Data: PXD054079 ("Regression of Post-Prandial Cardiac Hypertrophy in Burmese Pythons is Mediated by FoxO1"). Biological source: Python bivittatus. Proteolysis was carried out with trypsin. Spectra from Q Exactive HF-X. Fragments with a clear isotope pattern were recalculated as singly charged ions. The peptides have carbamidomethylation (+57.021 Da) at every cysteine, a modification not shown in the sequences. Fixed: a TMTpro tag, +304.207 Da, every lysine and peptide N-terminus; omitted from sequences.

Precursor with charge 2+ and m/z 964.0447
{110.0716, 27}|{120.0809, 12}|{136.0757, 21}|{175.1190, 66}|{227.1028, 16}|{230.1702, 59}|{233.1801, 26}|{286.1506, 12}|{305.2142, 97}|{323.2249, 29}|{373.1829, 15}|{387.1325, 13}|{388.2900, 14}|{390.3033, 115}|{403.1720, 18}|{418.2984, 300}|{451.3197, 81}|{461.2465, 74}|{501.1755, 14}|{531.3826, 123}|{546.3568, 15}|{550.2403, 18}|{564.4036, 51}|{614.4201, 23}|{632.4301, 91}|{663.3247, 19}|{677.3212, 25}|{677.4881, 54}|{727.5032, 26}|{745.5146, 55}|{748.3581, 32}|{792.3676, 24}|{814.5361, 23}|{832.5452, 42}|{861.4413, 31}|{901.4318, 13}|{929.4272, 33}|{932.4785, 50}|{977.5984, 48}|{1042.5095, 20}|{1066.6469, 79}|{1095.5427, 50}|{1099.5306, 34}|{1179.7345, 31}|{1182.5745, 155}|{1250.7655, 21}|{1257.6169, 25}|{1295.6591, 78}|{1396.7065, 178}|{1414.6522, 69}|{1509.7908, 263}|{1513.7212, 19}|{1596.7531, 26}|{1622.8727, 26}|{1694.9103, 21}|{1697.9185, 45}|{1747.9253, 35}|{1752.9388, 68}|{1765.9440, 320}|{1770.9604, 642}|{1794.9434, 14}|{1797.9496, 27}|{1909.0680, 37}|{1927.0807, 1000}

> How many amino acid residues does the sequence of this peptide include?
Residue count: 15.

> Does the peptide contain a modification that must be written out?
No, nothing to report.

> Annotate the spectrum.
136.0757 → imm Y
175.1190 → y1
286.1506 → y2-NH3
305.2142 → intact tag
373.1829 → y3-NH3
390.3033 → a1
418.2984 → b1
461.2465 → y4
531.3826 → b2
614.4201 → b3-H2O
632.4301 → b3
677.3212 → y6
727.5032 → b4-H2O
745.5146 → b4
748.3581 → y7
814.5361 → b5-H2O
832.5452 → b5
861.4413 → y8
932.4785 → y9
977.5984 → b6-H2O
1066.6469 → b7
1095.5427 → y10
1179.7345 → b8
1182.5745 → y11
1250.7655 → b9
1295.6591 → y12
1396.7065 → y13
1509.7908 → y14
1927.0807 → parent

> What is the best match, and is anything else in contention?
IITISYALASEASQR (prob. 0.99)

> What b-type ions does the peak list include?
b1, b2, b3, b4, b5, b7, b8 and b9.